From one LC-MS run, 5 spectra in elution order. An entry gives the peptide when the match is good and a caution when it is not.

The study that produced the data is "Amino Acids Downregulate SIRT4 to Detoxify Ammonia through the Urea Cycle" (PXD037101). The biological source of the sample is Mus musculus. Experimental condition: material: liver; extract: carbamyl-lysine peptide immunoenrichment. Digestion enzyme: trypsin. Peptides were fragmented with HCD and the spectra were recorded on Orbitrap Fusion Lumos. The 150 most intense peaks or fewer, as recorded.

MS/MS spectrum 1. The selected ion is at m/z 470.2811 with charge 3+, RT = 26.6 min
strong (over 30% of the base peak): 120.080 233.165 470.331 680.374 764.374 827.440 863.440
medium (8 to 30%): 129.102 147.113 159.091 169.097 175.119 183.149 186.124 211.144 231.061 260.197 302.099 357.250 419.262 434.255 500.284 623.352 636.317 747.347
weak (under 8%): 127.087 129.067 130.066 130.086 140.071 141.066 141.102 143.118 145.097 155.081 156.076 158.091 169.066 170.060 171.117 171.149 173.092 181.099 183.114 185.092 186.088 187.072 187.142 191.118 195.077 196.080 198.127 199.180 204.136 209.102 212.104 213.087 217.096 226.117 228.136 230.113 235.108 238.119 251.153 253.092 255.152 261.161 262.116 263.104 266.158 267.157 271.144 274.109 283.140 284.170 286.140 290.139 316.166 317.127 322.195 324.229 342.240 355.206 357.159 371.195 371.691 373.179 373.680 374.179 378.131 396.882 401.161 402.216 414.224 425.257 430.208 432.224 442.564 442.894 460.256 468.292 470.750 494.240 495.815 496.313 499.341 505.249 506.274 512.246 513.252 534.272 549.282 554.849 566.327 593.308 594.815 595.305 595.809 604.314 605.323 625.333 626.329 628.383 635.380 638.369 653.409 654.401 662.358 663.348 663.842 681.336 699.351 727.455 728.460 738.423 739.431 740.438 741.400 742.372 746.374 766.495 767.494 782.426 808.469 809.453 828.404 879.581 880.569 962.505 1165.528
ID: QTATQLLK(+57.02)LAHK [0.40]
Peaks accounted for:
147.11	y(1)
284.17	y(2)
355.21	y(3)
468.29	y(4)
653.41	y(5)
766.50	y(6)
879.58	y(7)
554.85	y(9)++
230.11	b(2)
129.10	y(1)-H2O
130.09	y(1)-NH3
495.82	y(8)-NH3++
212.10	b(2)-H2O
213.09	b(2)-NH3
283.14	b(3)-H2O
512.25	b(5)-H2O
625.33	b(6)-H2O
738.42	b(7)-H2O
623.35	b(11)-NH3++
496.31	y(8)-NH3++ isotope
513.25	b(5)-H2O isotope
767.49	y(6) isotope

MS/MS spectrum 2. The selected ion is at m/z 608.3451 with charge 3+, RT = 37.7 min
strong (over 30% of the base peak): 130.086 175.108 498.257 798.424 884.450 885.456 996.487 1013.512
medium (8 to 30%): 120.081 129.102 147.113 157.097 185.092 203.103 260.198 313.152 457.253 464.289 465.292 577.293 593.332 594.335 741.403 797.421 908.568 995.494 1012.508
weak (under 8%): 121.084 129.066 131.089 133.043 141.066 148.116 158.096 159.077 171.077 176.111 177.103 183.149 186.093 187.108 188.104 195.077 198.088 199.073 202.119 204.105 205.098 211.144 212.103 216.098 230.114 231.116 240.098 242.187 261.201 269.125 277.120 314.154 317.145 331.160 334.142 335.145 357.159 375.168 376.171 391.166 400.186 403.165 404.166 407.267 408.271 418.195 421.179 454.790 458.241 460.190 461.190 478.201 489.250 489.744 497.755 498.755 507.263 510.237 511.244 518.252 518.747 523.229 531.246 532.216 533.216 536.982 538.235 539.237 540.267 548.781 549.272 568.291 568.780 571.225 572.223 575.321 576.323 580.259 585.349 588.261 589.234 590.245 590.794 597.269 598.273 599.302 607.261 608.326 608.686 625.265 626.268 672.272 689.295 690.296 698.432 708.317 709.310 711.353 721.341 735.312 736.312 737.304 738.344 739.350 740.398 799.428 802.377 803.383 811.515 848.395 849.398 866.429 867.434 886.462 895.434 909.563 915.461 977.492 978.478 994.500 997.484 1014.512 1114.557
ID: DVC(+57.02)K(+57.02)ELLPLIKPQGR [0.40]
Peaks accounted for:
457.25	y(4)
585.35	y(5)
698.43	y(6)
811.52	y(7)
908.57	y(8)
454.79	y(8)++
536.98	y(13)+++
689.30	b(5)
802.38	b(6)
915.46	b(7)
458.24	b(7)++
1012.51	b(8)
672.27	b(5)-NH3
994.50	b(8)-H2O
995.49	b(8)-NH3
497.76	b(8)-H2O++
187.11	a(2)
133.04	C(cam) immonium
690.30	b(5) isotope
803.38	b(6) isotope

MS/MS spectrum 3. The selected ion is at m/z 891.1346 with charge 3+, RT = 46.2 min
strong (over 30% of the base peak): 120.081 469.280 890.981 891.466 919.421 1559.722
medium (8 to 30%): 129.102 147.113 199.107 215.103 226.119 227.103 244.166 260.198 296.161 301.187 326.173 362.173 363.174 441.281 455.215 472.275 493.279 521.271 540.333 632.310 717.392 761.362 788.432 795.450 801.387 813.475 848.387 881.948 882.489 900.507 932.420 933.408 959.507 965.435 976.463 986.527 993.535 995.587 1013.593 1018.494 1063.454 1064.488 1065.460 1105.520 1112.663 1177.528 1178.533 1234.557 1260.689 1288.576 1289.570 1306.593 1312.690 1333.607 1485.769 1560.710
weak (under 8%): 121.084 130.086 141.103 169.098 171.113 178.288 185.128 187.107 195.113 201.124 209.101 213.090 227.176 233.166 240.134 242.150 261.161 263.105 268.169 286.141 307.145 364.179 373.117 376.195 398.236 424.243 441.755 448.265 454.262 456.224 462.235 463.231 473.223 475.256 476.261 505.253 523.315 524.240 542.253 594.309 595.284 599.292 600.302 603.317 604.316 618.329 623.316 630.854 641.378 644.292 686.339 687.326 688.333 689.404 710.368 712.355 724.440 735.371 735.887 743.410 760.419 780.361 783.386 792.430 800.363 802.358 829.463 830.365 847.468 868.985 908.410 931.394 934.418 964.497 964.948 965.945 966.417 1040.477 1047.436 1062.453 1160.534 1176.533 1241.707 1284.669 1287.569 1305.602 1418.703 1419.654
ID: AK(+57.02)AIVTTASLVPEVESVASEC(+57.02)PDLK [0.70]
Peaks accounted for:
147.11	y(1)
260.20	y(2)
472.28	y(4)
632.31	y(5)
761.36	y(6)
848.39	y(7)
919.42	y(8)
1018.49	y(9)
1105.52	y(10)
1234.56	y(11)
1333.61	y(12)
1559.72	y(14)
780.36	y(14)++
441.28	b(4)
813.48	b(8)
900.51	b(9)
1013.59	b(10)
1112.66	b(11)
129.10	y(1)-H2O
130.09	y(1)-NH3
454.26	y(4)-H2O
830.37	y(7)-H2O
240.13	b(2)-NH3
120.08	b(2)-H2O++
523.32	b(5)-NH3
724.44	b(7)-H2O
398.24	b(8)-H2O++
882.49	b(9)-H2O
441.76	b(9)-H2O++
995.59	b(10)-H2O
326.17	int. VPE
373.12	int. C(+57.02)PD
455.22	int. PEVE

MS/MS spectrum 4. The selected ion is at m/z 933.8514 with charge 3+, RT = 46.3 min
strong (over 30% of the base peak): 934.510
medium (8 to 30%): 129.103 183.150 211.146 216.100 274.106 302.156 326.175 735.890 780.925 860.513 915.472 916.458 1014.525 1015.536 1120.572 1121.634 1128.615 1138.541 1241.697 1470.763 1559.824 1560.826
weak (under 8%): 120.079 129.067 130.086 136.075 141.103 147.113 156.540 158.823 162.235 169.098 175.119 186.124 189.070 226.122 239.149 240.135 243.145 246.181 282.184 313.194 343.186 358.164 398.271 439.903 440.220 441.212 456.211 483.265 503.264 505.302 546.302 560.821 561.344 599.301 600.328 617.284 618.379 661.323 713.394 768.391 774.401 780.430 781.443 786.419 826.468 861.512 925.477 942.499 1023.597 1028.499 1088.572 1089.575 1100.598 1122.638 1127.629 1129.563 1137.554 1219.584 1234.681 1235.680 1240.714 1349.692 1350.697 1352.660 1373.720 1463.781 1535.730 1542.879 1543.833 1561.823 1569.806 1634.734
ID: MGLINKEEVLLPLDNPYGK(+57.02)ITGTVK [0.75]
Peaks accounted for:
147.11	y(1)
246.18	y(2)
505.30	y(5)
618.38	y(6)
860.51	y(8)
1023.60	y(9)
560.82	y(10)++
1234.68	y(11)
1349.69	y(12)
1559.82	y(14)
780.43	y(14)++
189.07	b(2)
302.16	b(3)
786.42	b(7)
915.47	b(8)
1014.53	b(9)
1127.63	b(10)
1240.71	b(11)
129.10	y(1)-H2O
130.09	y(1)-NH3
326.18	int. PLD
358.16	int. EEV
503.26	int. PYGK(+57.02)
136.08	Y immonium
861.51	y(8) isotope
1015.54	b(9) isotope
1235.68	y(11) isotope
1350.70	y(12) isotope
1560.83	y(14) isotope
1561.82	y(14) 2nd isotope

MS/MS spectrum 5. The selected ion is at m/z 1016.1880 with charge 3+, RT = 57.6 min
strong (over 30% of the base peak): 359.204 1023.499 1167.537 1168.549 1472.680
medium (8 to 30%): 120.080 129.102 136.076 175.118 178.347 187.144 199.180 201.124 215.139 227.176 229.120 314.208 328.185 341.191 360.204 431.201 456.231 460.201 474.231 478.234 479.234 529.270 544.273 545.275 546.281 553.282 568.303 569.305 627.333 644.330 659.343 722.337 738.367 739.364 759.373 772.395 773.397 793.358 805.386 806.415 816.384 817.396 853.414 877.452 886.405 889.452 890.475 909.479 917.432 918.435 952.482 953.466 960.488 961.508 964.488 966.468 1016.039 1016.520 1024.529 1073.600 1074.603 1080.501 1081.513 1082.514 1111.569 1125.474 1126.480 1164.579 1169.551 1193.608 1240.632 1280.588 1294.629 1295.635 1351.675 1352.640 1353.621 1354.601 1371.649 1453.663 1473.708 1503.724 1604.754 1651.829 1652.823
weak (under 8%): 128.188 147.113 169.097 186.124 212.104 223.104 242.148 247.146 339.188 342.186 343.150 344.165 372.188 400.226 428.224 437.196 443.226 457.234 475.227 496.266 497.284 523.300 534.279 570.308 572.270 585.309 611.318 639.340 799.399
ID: TLVVGASYVALEC(+57.02)AGFLTGIGLDTTVMMR selected as M+1 [0.90]
Backbone bonds with an ion: 10 of 28
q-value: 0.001
Peaks accounted for:
175.12	y(1)
437.20	y(3)
738.37	y(6)
966.47	y(8)
1023.50	y(9)
1193.61	y(11)
1294.63	y(12)
806.42	y(15)++
215.14	b(2)
314.21	b(3)
475.23	y(8)-NH3++
187.14	a(2)
120.08	F immonium
136.08	Y immonium
1295.64	y(12) isotope